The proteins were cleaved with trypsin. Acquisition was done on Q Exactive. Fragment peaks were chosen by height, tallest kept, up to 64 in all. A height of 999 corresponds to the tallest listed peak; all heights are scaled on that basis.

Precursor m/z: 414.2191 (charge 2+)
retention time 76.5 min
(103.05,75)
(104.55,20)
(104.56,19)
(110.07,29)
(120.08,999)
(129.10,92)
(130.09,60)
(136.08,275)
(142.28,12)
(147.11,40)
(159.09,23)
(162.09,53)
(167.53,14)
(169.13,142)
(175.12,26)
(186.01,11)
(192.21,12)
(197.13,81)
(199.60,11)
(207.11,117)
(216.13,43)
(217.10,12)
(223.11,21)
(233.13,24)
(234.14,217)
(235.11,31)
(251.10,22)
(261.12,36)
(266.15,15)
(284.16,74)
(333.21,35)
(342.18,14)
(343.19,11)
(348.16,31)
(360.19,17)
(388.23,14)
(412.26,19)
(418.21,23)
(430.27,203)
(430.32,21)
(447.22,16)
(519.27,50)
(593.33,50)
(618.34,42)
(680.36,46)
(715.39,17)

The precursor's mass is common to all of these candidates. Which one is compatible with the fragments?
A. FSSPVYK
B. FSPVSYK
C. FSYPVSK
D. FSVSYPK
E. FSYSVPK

Final answer: C, FSYPVSK. For the b and y ions, the match counts are 4 for A, 4 for B, 7 for C, 4 for D and 5 for E.

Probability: 0.99
Ion assignments:
m/z 120.08: immonium F
m/z 129.10: y1-H2O
m/z 130.09: y1-NH3
m/z 136.08: immonium Y
m/z 147.11: y1
m/z 169.13: internal-PV-CO
m/z 197.13: internal-PV
m/z 207.11: a2
m/z 216.13: y2-H2O
m/z 217.10: b2-H2O
m/z 223.11: internal-SY-CO
m/z 233.13: internal-YP-CO
m/z 234.14: y2
m/z 235.11: b2
m/z 251.10: internal-SY
m/z 261.12: internal-YP
m/z 266.15: internal-PVS-H2O
m/z 284.16: internal-PVS
m/z 333.21: y3
m/z 348.16: internal-SYP
m/z 360.19: internal-YPV
m/z 412.26: y4-H2O
m/z 430.27: y4
m/z 447.22: internal-SYPV
m/z 593.33: y5
m/z 680.36: y6